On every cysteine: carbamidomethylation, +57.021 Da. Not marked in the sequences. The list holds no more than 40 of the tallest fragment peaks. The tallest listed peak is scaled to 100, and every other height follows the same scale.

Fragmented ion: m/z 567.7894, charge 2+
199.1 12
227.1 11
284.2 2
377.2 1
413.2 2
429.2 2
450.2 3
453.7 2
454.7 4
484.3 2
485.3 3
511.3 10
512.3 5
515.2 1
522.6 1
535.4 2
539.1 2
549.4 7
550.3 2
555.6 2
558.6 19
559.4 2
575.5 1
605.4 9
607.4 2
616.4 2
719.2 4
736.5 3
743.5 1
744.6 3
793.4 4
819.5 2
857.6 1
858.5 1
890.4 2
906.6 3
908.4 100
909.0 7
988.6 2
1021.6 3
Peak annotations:
  377.2 y3 +VMK
  736.5 y6 +EET
  793.4 y7 +G
  908.4 y8 +N(+0.98)
  454.7 y8++
  1021.6 y9 +L
  227.1 b2 +LL
  199.1 a2
  511.3 b5-NH3 or y9++
  558.6 precursor-H2O++
Candidate: LLN(+0.98)GEETVMK (confidence 99%)
Monoisotopic mass: 1133.5638 Da; Share of listed intensity explained: 68%; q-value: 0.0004; Organism: Bacillus subtilis

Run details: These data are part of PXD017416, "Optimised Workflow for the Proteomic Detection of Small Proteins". The sample was obtained from Bacillus subtilis subsp. subtilis str. 168. Sample conditions: strain: 168 trp+; material: cells; extract: trypsin digest; method: LTQ Orbitrap Elite, CID. Proteins were proteolysed with trypsin. Fragmentation = CID. Fragments were measured at unit resolution, so match them within 0.5 m/z.